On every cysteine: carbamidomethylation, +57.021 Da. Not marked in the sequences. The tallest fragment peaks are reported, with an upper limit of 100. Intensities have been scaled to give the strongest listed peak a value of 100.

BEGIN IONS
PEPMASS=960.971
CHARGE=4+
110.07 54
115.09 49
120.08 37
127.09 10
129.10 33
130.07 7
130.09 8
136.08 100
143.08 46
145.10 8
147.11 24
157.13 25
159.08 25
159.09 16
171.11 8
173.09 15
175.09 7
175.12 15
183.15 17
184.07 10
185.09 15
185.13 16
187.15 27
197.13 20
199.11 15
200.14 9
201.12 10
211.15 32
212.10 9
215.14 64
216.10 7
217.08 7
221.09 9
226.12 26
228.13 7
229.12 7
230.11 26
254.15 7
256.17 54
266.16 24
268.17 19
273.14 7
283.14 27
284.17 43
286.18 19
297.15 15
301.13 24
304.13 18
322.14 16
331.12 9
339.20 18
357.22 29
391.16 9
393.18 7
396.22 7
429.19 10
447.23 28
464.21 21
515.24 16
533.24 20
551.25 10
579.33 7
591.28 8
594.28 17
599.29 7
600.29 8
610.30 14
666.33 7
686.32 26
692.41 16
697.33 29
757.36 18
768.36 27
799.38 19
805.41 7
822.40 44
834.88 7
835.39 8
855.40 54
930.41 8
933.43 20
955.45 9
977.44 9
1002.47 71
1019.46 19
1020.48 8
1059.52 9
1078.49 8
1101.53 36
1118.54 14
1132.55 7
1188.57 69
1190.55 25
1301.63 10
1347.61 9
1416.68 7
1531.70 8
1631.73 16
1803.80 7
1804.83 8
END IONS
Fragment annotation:
imm H	110.07
a(2)	115.09
imm F	120.08
y(1)-H2O	129.10
y(1)-NH3	130.09
imm Y	136.08
b(2)	143.08
int TA-CO	145.10
y(1)	147.11
int AI-CO	157.13
int TG	159.08
int AV	171.11
int TA	173.09
int AI	185.13
int IT-CO	187.15
int IT-H2O	197.13
int PT	199.11
int LS	201.12
int SAA-H2O	212.10
int IT	215.14
int TD	217.08
int GY	221.09
int AVG	228.13
int N[Deamidated]L	229.12
int SAA	230.11
b(3)	256.17
y(2)-H2O	266.16
int AIT-H2O	268.17
int YH-CO	273.14
y(2)	284.17
int AIT	286.18
int YH	301.13
int TGY-H2O	304.13
int TGY	322.14
b(4)-H2O	339.20
b(4)	357.22
int YSAA	393.18
b(5)-H2O	396.22
int GYHA	429.19
y(3)	447.23
int PTYSAA	591.28
y(4)	610.30
y(5)	697.33
y(13)-H2O++	757.36
y(6)	768.36
y(7)	855.40
y(8)	1002.47
y(9)	1101.53
y(10)	1188.57
y(11)	1301.63
y(12)	1416.68
y(13)	1531.70
y(16)	1804.83
Best candidate: AAITGYSAAVGYHAPTYSAAITATDN[Deamidated]LSVFSASYYHK
Assignment confidence: 85%
Chemical formula: C175H254N42O56 | Calculated mass: 3839.8319 Da | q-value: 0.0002 | Protein's organism: Neurospora crassa | Precursor neutral mass: 3839.855 Da | Residues the ladder does not order: G5-I21, T22-T24

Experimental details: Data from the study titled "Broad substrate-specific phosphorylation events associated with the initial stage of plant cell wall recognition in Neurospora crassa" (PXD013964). Origin (species): Neurospora crassa. The sample: strain: FGSC 2489; genotype: wild type; medium: Vogel's salts, pre-grown on 2% sucrose; treatment: D-galacturonic acid + L-rhamnose; dose: 1 mM each; time: 2 minute. Enzyme used for proteolysis: trypsin. Note that the instrument was Q Exactive.